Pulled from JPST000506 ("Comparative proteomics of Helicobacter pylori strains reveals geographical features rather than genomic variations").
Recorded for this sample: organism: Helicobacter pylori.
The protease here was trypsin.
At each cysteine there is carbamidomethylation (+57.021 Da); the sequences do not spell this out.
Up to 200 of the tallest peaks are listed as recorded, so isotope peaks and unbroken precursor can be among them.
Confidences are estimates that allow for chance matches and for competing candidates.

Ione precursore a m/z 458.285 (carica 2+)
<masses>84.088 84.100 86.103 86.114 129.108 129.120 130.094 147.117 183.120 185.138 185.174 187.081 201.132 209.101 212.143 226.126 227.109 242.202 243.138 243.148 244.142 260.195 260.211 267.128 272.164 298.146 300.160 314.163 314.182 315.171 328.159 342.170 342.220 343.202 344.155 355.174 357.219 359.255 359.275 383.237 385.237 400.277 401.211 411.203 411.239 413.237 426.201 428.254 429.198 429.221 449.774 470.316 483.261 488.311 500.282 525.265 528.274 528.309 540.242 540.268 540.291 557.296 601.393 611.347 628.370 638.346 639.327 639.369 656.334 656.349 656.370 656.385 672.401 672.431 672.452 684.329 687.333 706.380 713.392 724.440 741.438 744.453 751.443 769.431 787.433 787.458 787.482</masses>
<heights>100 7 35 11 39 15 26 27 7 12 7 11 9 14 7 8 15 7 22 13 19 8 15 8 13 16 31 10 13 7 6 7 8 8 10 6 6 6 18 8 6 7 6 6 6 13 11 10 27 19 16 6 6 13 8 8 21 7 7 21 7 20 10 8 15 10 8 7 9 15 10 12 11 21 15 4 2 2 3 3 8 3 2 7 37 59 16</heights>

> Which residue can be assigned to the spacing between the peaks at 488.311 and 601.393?
Gap 113.082: leucine or isoleucine (L/I), residue mass 113.084.

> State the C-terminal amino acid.
Lysine (K).

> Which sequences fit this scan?
KDALEVIK, probability 0.99

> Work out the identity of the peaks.
260.195 [y2] | 488.311 [y4] | 601.393 [y5] | 672.431 [y6] | 787.458 [y7] | 315.171 [b3] | 428.254 [b4] | 557.296 [b5] | 656.370 [b6] | 298.146 [b3-NH3] | 540.268 [b5-NH3] | 638.346 [b6-H2O] | 639.327 [b6-NH3] | 751.443 [b7-H2O] | 628.370 [a6] | 449.774 [precursor-NH3 2+]

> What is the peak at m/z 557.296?
Identity of m/z 557.296: b5 - the first 5 residues (KDALE), charge 1+.

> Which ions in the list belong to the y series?
y2, y4, y5, y6 and y7.

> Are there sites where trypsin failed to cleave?
missed=1; after K1.